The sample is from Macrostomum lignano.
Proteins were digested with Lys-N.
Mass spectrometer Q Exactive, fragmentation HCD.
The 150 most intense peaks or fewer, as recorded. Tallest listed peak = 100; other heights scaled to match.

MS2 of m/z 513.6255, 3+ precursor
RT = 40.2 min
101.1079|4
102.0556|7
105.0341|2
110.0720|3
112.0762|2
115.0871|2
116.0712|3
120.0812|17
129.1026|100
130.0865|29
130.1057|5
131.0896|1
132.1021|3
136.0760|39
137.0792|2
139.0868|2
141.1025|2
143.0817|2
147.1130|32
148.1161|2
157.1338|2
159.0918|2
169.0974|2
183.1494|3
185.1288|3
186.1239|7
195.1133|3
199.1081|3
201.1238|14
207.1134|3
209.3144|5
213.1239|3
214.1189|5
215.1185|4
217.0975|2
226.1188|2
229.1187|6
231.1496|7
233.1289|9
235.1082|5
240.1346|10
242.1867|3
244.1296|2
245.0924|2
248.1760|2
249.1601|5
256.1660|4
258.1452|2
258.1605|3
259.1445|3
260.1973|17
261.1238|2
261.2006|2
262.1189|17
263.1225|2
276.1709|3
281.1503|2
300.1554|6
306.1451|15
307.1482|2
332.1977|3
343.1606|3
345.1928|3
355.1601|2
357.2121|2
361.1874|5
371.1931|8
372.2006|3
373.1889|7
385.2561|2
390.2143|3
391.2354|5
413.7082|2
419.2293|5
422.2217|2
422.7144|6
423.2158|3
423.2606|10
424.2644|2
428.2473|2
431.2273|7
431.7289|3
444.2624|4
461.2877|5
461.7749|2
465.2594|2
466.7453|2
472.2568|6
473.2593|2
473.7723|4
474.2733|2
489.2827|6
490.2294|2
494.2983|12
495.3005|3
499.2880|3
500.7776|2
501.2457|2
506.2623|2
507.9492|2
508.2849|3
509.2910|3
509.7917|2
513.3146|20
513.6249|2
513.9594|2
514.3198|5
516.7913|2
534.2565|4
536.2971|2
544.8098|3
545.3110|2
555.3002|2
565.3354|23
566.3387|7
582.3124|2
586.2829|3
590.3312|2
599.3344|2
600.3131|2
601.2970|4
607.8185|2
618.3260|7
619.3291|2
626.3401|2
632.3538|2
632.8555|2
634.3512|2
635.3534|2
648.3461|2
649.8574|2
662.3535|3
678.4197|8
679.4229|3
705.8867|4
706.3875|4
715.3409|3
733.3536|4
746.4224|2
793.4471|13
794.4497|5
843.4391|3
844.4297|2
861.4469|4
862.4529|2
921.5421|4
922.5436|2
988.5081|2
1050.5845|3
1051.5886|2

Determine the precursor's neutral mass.
The value is 1537.855 Da, the product of (m/z − 1.00728) and 3.

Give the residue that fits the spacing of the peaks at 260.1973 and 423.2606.
The gap comes to 163.0633. The residue that fits is tyrosine (Y), residue mass 163.0633.

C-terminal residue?
Lysine (K).

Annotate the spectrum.
ion	m/z
a1	101.1079
imm E	102.0556
internal AA-CO	115.0871
imm F	120.0812
y1-H2O	129.1026
y1-NH3	130.0865
y1-H2O iso1	130.1057
y1-NH3 iso1	131.0896
imm Y	136.0760
imm Y iso1	137.0792
internal AA	143.0817
y1	147.1130
y1 iso1	148.1161
internal IA-CO	157.1338
internal IA	185.1288
internal NV-CO	186.1239
internal VE-CO	201.1238
internal AY-CO	207.1134
internal NV	214.1189
internal VE	229.1187
internal AY	235.1082
internal EK-H2O	240.1346
y2-H2O	242.1867
internal KD	244.1296
a2	248.1760
internal IAA	256.1660
internal EK	258.1452
b2-H2O	258.1605
b2-NH3	259.1445
y2	260.1973
y2 iso1	261.2006
internal FN	262.1189
internal FN iso1	263.1225
b2	276.1709
internal DIA	300.1554
internal AAY	306.1451
internal AAY iso1	307.1482
internal NVE	343.1606
internal VEK	357.2121
internal FNV	361.1874
internal DIAA	371.1931
b3-NH3	373.1889
b3	390.2143
internal IAAY	419.2293
b7-H2O^2	422.2217
b7-NH3^2	422.7144
b7-NH3^2 iso1	423.2158
y3	423.2606
y3 iso1	424.2644
b7^2	431.2273
b7^2 iso1	431.7289
a4	461.2877
b4-NH3	472.2568
b4-NH3 iso1	473.2593
b4	489.2827
internal FNVE	490.2294
y4	494.2983
y4 iso1	495.3005
precursor-NH3^3	507.9492
precursor-NH3^3 iso1	508.2849
precursor^3	513.6249
precursor^3 iso1	513.9594
y9-H2O^2	516.7913
y5	565.3354
y5 iso1	566.3387
a5	590.3312
b5-H2O	600.3131
b5-NH3	601.2970
b5	618.3260
b5 iso1	619.3291
y11^2	632.3538
y11^2 iso1	632.8555
y6	678.4197
y6 iso1	679.4229
y12^2	705.8867
y12^2 iso1	706.3875
b6	746.4224
y7	793.4471
y7 iso1	794.4497
b7-H2O	843.4391
b7-NH3	844.4297
b7	861.4469
b7 iso1	862.4529
y8	921.5421
y8 iso1	922.5436
y9	1050.5845
y9 iso1	1051.5886

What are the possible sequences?
KFNVEKDIAAYIK, near certain

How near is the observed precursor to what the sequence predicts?
The calculated value is m/z 513.6241, and the resulting error is +2.8 ppm.

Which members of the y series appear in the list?
y1, y2, y3, y4, y5, y6, y7, y8, y9, y11 and y12.